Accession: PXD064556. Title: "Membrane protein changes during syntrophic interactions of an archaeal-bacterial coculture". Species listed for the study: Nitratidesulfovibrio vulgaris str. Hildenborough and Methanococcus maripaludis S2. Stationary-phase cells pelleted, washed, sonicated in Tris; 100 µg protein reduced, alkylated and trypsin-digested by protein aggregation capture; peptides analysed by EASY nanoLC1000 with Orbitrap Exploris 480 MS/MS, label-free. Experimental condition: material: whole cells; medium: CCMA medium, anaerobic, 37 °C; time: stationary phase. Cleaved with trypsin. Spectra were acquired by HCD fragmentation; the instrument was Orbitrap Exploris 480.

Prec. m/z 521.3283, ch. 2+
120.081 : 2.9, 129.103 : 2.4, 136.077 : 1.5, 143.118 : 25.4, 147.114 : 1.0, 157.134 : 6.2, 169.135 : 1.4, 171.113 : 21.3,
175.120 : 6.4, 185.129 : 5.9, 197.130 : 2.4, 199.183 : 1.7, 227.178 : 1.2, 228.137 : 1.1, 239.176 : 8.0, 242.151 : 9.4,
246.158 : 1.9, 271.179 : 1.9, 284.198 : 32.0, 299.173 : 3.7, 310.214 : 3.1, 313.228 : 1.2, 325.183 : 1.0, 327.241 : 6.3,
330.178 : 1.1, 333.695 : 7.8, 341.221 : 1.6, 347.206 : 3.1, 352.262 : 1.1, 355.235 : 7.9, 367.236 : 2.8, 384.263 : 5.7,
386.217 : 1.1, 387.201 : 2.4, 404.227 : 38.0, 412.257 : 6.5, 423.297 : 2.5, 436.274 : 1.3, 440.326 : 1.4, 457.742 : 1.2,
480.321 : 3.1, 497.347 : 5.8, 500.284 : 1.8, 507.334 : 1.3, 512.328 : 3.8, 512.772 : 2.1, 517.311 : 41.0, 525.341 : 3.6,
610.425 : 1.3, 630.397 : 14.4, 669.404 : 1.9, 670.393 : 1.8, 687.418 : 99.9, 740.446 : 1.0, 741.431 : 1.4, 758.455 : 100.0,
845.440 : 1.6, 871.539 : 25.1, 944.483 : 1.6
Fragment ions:
175.120,y1
246.158,y2
347.206,y3
404.227,y4
517.311,y5
630.397,y6
687.418,y7
758.455,y8
871.539,y9
436.274,y9++
171.113,b2
284.198,b3
355.235,b4
412.257,b5
525.341,b6
330.178,y3-NH3
386.217,y4-H2O
387.201,y4-NH3
500.284,y5-NH3
669.404,y7-H2O
670.393,y7-NH3
740.446,y8-H2O
741.431,y8-NH3
507.334,b6-H2O
143.118,a2
327.241,a4
384.263,a5
497.347,a6
157.134,int. LA-CO
185.129,int. LA
199.183,int. LL-CO
227.178,int. LL
242.151,int. LAG
341.221,int. GLLG
Best match: GLLAGLLGTAR (confidence 99%)
Modifications: none
Formula: C46H84N14O13
Precursor error: +7.5 ppm
Backbone bonds with an ion: 9 of 10
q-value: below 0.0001
Source protein: Transcriptional regulator, putative (DVU_2547, Q728Q6)
Protein positions: 177-187